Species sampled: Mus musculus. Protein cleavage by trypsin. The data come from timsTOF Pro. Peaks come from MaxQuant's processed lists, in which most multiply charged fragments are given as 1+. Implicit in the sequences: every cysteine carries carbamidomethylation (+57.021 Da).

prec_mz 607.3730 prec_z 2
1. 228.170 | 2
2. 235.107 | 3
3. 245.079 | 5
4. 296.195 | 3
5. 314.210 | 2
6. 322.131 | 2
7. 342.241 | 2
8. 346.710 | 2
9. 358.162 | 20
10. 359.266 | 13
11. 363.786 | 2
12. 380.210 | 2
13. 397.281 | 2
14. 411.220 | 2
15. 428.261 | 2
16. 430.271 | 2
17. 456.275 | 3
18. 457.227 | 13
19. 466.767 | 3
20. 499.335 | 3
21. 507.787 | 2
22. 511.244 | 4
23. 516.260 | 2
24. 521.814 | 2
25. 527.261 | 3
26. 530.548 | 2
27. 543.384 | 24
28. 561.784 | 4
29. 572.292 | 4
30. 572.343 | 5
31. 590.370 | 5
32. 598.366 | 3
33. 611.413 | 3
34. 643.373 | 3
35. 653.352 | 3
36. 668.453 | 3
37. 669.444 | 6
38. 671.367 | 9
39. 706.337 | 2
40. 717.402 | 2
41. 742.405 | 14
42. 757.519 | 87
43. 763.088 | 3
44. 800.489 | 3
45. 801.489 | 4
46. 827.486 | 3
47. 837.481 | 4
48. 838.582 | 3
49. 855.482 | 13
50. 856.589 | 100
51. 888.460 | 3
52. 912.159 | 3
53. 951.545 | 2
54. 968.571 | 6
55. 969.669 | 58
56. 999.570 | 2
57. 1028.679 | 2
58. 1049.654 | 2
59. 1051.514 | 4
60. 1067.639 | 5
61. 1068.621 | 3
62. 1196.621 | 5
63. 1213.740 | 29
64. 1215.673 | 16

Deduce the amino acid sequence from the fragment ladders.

The precursor is at m/z 607.3730, its charge is 2+, and its neutral mass is 1212.731 Da.

y series, read from the C-terminus, starting from water plus a proton (19.018):
y? 359.266: +340.248 = a gap of unknown composition
y? 543.384: +184.118 = perhaps A + L/I (order unknown)
y? 757.519: +214.135 = perhaps L/I + T (order unknown)
y? 856.589: +99.070 = V
y? 969.669: +113.080 = L/I
Whole peptide (MH+) minus the last y ion: 244.07 = perhaps D + E, or M(+15.99) + P (order unknown)

Reading the b ions from the N-terminus, with a proton (1.007) as the start:
b2 245.079: +244.072 = perhaps D + E, or M(+15.99) + P (order unknown)
b3 358.162: +113.083 = L/I
b4 457.227: +99.065 = V
b? 671.367: +214.140 = perhaps L/I + T (order unknown)
b? 742.405: +71.038 = A
b? 855.482: +113.077 = L/I
b? 968.571: +113.089 = L/I
b? 1067.639: +99.068 = V
Going from the last b ion to the whole peptide (MH+ minus water): 128.09 = K

So far the sequence reads {244.072}LV{214.140}ALLVK, with masses in place of the unread parts. Each L may be isoleucine.

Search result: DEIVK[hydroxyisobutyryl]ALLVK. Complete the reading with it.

The gap of 244.072 is DE, calculated 244.070.
The gap of 214.140 is K[hydroxyisobutyryl], calculated 214.132.
Calculated mass 1212.733 Da; observed 1212.731 Da.

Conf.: good, 90%
Identified fragments:
m/z 228.17: y2-H2O
m/z 245.08: b2
m/z 314.21: internal-VK[hydroxyisobutyryl]
m/z 342.24: y3-NH3
m/z 358.16: b3
m/z 359.27: y3
m/z 397.28: internal-ALLV
m/z 457.23: b4
m/z 543.38: y5
m/z 598.37: p-H2O++
m/z 653.35: b5-H2O
m/z 671.37: b5
m/z 742.41: b6
m/z 757.52: y6
m/z 827.49: a7
m/z 837.48: b7-H2O
m/z 855.48: b7
m/z 856.59: y7
m/z 951.55: b8-NH3
m/z 968.57: b8
m/z 969.67: y8
m/z 1067.64: b9
m/z 1213.74: p